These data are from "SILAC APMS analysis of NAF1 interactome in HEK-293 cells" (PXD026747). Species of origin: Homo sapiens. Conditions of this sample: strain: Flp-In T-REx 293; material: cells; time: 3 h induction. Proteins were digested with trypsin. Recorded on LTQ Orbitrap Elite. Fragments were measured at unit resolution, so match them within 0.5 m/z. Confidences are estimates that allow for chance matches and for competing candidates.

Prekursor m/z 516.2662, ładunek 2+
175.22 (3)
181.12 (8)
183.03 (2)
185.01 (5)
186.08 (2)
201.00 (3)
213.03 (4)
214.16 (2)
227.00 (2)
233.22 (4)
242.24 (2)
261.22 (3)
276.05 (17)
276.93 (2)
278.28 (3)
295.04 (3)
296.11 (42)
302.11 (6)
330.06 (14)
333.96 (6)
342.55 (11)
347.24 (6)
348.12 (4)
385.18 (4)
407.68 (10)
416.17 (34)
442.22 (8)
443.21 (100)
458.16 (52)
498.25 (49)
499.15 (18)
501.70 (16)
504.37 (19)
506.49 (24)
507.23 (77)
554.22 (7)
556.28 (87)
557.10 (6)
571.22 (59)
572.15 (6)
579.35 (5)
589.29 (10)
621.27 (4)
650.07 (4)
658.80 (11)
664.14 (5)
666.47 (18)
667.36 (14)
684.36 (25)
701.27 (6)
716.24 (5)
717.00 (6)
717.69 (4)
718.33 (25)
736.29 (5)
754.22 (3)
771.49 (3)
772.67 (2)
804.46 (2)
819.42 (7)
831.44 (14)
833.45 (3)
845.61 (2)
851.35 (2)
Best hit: EAFQLFDR(+6.02)
Match confidence: very strong
Chemical formula: C41[13C]6H68N12O14; Theoretical neutral mass: 1030.5179 Da; Mass error: -0.1 ppm; Explained intensity: 63%; Cleavages seen: 6 of 7; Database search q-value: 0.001; Taxon: Homo sapiens
Ions assigned:
181.12 y1
296.11 y2
443.21 y3
556.28 y4
684.36 y5
831.44 y6
416.17 y6^2
201.00 b2
348.12 b3
589.29 b5
736.29 b6
851.35 b7
183.03 b2-H2O
330.06 b3-H2O
458.16 b4-H2O
571.22 b5-H2O
718.33 b6-H2O
833.45 b7-H2O
507.23 p-H2O^2
557.10 y4 13C
572.15 b5-H2O 13C